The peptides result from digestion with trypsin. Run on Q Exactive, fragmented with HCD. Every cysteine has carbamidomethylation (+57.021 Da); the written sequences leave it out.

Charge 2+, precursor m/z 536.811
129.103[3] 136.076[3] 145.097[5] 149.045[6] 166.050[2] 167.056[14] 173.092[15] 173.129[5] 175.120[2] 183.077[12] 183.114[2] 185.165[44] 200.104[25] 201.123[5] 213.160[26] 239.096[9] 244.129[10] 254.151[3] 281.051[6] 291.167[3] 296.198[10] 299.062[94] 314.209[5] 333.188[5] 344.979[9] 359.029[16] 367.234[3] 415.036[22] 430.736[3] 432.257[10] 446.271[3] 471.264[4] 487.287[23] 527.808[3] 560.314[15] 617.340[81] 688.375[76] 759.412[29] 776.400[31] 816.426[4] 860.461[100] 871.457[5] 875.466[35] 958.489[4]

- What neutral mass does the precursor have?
  Subtract 1.00728 from the m/z and multiply the result by 2: 1071.607 Da.

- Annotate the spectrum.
  145.10: int TA-CO, 173.09: int TA, 173.13: int VT-CO, 175.12: y1+, 183.11: int VT-H2O, 185.17: a2+, 200.10: int AAG, 201.12: int VT, 213.16: b2+, 244.13: int TAA, 296.20: b3-H2O+, 314.21: b3+, 333.19: y3+, 367.23: b4-H2O+, 430.74: y10++, 432.26: y4+, 471.26: y11-H2O++, 527.81: parent-H2O++, 560.31: y6+, 617.34: y7+, 688.38: y8+, 759.41: y9+, 860.46: y10+

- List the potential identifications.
  LVTAAGGAVTGR - 99%

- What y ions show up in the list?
  y1, y3, y4, y6, y7, y8, y9 and y10.